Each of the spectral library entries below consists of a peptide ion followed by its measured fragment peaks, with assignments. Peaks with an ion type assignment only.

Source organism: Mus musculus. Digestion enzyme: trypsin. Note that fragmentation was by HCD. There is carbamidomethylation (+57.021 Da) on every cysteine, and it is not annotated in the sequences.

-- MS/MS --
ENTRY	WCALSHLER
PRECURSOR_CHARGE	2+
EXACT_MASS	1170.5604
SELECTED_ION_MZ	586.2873
mz	abundance	Ion
110.071	30	imm. H
133.043	34	imm. C(cam)
159.091	924	imm. W
175.119	214	y1
204.080	36	int CA-CO
225.098	32	int SH
232.074	63	int CA
304.161	70	y2
319.122	148	a2
321.171	45	y5(2+)
338.182	24	int LSH
345.159	29	int CAL
347.116	172	b2
377.713	25	y6(2+)
409.219	24	int ALSH
413.232	37	y7(2+)
417.244	104	y3
418.154	95	b3
484.242	24	y8-H2O(2+)
484.736	23	y8-NH3(2+)
493.247	132	y8(2+)
554.304	175	y4
577.773	612	prec-NH3(2+)
624.309	25	y5-NH3
641.335	459	y5
754.419	379	y6
808.430	39	y7-NH3
825.456	999	y7
968.463	56	y8-NH3
985.487	605	y8
Probability: 0.99

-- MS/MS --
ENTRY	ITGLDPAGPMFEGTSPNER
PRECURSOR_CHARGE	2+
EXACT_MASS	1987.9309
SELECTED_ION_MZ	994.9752
mz	abundance	Ion
120.081	86	imm. F
141.102	62	int PA-CO
143.118	56	int GL-CO
159.076	68	int TG
169.097	109	int PA
171.113	50	int GL
175.119	116	y1
187.144	188	a2
197.128	43	b2-H2O
213.087	44	int DP
215.139	322	b2
226.119	107	int PAG
229.101	33	int PM
229.118	34	int LD
254.150	313	b3-H2O
272.160	236	b3
284.124	72	int DPA
286.140	80	int GLD
304.162	31	y2
341.145	50	int PNE
357.250	165	a4
385.245	45	b4
387.187	431	int TGLD
454.209	49	int PAGPM
472.277	43	a5
482.261	57	b5-H2O
500.271	223	b5
515.257	201	y4
601.280	59	int PAGPMF
602.289	162	y5
632.786	100	y11(2+)
661.295	72	y12(2+)
668.360	75	b7
703.337	67	y6
725.383	81	b8
736.336	58	y14-H2O(2+)
745.341	544	y14(2+)
760.358	456	y7
802.854	37	y15(2+)
871.390	31	y8-H2O
889.401	326	y8
1036.470	286	y9
1167.509	91	y10
1264.563	557	y11
1321.584	652	y12
1392.621	189	y13
1472.661	49	y14-NH3
1489.674	999	y14
1604.702	188	y15
Probability: 0.99

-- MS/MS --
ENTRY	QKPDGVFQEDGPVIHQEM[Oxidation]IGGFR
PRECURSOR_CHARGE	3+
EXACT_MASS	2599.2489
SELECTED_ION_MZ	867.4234
mz	abundance	Ion
101.071	76	a1
110.071	162	imm. H
120.081	74	b2-H2O(2+)
175.119	92	y1
213.087	54	int PD
239.150	999	b2-H2O
240.134	653	b2-NH3
254.150	49	int GPV
270.108	131	int PDG
276.134	54	int FQ
341.182	173	int KPD
369.177	175	int PDGV
436.230	113	y4
452.213	75	b4-NH3
513.759	85	y9-CH4SO(2+)
516.245	60	int PDGVF
545.758	163	y9(2+)
549.314	53	y5
602.300	54	y10(2+)
608.303	86	b6-NH3
632.351	75	y6-CH4SO
644.303	50	int PDGVFQ
696.349	57	y6
696.873	117	y13-CH4SO(2+)
728.872	236	y13(2+)
761.393	103	y7-CH4SO
782.039	105	y21(3+)
786.386	54	y14(2+)
825.393	142	y7
850.907	48	y15(2+)
861.420	111	prec-H2O(3+)
861.751	252	prec-NH3(3+)
883.435	51	b8-NH3
889.453	180	y8-CH4SO
906.426	65	y16-NH3(2+)
914.935	47	y16(2+)
953.451	214	y8
956.470	125	y17-CH4SO(2+)
988.470	201	y17(2+)
1026.511	244	y9-CH4SO
1034.515	98	y19-CH4SO(2+)
1066.514	112	y19(2+)
1090.509	298	y9
1126.515	49	b10-H2O
1127.504	65	b10-NH3
1139.595	78	y10-CH4SO
1140.552	310	y21-CH4SO(2+)
1163.549	51	y21-H2O(2+)
1164.047	85	y21-NH3(2+)
1172.554	455	y21(2+)
1203.594	94	y10
1392.745	123	y13-CH4SO
1456.736	121	y13
Probability: 0.99

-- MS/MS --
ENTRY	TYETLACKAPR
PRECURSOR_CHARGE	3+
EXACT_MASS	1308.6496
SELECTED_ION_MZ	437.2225
mz	abundance	Ion
102.055	41	imm. E
133.043	97	imm. C(cam)
136.076	424	imm. Y
175.119	120	y1
187.144	116	int TL-CO
203.103	57	int ET-CO
213.087	111	int ET-H2O
215.139	56	int TL
231.098	76	int ET
232.075	25	int AC
237.123	999	a2
247.107	19	b2-H2O
255.145	31	y2-NH3
265.118	168	b2
272.172	147	y2
289.133	47	int CK
293.113	78	int YE
316.171	90	y5(2+)
326.171	83	int ETL-H2O
343.209	190	y3
344.183	31	int ETL
351.690	119	y6(2+)
360.169	24	int ACK
376.150	23	b3-H2O
394.161	43	b3
408.232	107	y7(2+)
458.756	191	y8(2+)
471.304	146	y4
514.272	231	y9-H2O(2+)
523.277	172	y9(2+)
604.809	61	y10(2+)
631.335	331	y5
702.372	428	y6
815.456	158	y7
916.504	79	y8
Probability: 0.99

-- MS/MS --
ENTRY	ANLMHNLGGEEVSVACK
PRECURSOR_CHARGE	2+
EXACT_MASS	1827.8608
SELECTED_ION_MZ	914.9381
mz	abundance	Ion
110.071	546	imm. H
129.102	217	y1-H2O
130.086	103	y1-NH3
133.043	169	imm. C(cam)
147.113	306	y1
169.061	77	b2-NH3
186.087	773	b2
232.075	128	int AC
252.109	238	int HN
269.107	115	int MH
271.177	72	a3
289.133	156	y2-H2O
290.117	77	y2-NH3
299.172	752	b3
307.144	999	y2
365.194	64	int HNL
378.181	930	y3
383.151	63	int MHN
477.250	279	y4
496.234	65	int NLMH
539.277	293	a5
564.281	645	y5
567.271	483	b5
583.767	183	b11(2+)
653.319	76	a6
663.350	196	y6
664.289	73	b6-NH3
667.812	195	b13-H2O(2+)
676.817	91	b13(2+)
681.315	544	b6
700.336	660	y13(2+)
765.856	136	y14(2+)
766.405	99	a7
777.372	101	b7-NH3
792.394	120	y7
794.399	437	b7
822.400	92	y15(2+)
851.420	143	b8
905.936	85	prec-H2O(2+)
906.429	206	prec-NH3(2+)
908.444	95	b9
921.437	67	y8
978.457	170	y9
1035.478	826	y10
1037.484	248	b10
1148.563	485	y11
1166.527	442	b11
1245.578	63	y12-NH3
1262.606	693	y12
1265.597	265	b12
1334.617	285	b13-H2O
1352.627	208	b13
1382.646	69	y13-NH3
1399.665	526	y13
1433.685	180	b14-H2O
1451.696	155	b14
1522.734	212	b15
1530.708	129	y14
Probability: 0.99

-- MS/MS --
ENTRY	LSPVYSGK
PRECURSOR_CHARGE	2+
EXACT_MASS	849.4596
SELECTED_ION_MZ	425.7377
mz	abundance	Ion
129.102	170	y1-H2O
130.086	74	y1-NH3
136.076	50	imm. Y
147.113	99	y1
157.097	43	int SP-CO
167.082	26	int SP-H2O
169.134	533	int PV-CO
173.128	634	a2
185.092	39	int SP
186.124	40	y2-H2O
187.107	27	y2-NH3
197.128	313	int PV
201.123	318	b2
204.134	163	y2
223.108	32	int YS-CO
251.103	51	int YS
273.156	28	y3-H2O
284.161	41	int SPV
291.166	330	y3
325.679	999	y6(2+)
360.192	97	y7-H2O(2+)
369.198	70	y7(2+)
436.219	70	y4-H2O
447.224	77	int SPVY
454.230	850	y4
504.245	37	int PVYSG
553.298	432	y5
632.341	46	y6-H2O
650.351	737	y6
737.385	205	y7
Probability: 0.99